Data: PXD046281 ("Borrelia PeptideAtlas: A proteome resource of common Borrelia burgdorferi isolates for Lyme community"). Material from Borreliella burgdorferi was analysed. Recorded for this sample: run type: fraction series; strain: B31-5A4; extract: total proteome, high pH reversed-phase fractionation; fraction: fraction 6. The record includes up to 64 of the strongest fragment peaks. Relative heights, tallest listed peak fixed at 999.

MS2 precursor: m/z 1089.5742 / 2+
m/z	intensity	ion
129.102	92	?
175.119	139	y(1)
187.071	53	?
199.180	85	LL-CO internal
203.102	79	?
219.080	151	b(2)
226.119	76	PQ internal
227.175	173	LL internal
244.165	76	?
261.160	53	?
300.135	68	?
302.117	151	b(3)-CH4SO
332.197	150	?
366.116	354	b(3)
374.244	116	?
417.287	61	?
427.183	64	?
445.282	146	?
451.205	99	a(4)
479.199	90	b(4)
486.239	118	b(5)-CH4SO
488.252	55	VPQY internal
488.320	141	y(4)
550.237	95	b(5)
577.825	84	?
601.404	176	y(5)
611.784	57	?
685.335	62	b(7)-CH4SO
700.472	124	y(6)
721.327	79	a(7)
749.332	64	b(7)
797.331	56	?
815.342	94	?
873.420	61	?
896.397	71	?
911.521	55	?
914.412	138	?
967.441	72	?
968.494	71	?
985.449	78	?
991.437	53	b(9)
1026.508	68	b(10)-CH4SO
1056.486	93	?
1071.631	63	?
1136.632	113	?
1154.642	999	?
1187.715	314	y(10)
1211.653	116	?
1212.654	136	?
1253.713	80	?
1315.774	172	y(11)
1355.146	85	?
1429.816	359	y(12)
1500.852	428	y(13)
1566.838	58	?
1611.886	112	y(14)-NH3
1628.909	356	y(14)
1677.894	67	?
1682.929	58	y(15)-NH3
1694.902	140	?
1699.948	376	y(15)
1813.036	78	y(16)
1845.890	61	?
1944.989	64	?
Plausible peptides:
1) M(+15.99)AM(+15.99)IAQANQVPQYVLSLLR, probability 0.99
Modified residues: oxidation on M1 and oxidation on M3
Elemental formula: C95H160N26O28S2
Precursor error: +0.1 ppm
Bond coverage: 12 of 18
Precursor neutral mass: 2177.134 Da
Stretches of unproven order: M1-A2, V10-Y13, S16-L18